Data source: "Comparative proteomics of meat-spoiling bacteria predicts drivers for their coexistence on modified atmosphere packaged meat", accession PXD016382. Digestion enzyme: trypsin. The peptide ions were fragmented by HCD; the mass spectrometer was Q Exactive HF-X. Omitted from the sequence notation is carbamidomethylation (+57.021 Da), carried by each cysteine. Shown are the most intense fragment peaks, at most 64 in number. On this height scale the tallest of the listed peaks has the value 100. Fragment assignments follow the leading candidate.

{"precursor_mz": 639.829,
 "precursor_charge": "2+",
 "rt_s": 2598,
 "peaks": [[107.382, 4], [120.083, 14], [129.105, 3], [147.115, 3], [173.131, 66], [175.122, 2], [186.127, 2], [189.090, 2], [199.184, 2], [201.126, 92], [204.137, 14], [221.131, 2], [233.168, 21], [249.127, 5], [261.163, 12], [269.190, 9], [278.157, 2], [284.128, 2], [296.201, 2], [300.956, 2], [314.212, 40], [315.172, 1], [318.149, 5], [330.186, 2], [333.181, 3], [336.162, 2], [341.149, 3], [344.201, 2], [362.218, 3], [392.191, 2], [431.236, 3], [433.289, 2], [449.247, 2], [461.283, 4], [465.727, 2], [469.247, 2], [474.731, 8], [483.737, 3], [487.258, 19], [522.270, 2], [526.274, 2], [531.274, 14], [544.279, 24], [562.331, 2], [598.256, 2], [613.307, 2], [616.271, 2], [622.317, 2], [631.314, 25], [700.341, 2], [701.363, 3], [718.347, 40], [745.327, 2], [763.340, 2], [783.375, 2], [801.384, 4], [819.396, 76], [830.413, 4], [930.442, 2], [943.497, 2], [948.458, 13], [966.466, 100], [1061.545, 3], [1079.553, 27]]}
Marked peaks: y1 +R at 175.122 | y6 at 701.363 | y7 +E at 830.413 | y8 +I at 943.497 | b2 +TS at 189.090 | b3 +F at 336.162 | b4 +I at 449.247 | b3-H2O at 318.149 | b4-H2O at 431.236 | precursor-NH3^2 at 631.314 | imm. F at 120.083
Putative IDs:
* TSFIETVNPDR [90%]
Modified residues: none; Elemental formula: C55H87N15O20; Intensity explained: 9%; Cleavages seen: 5 of 10; Stretches of unproven order: T1-S2, T6-D10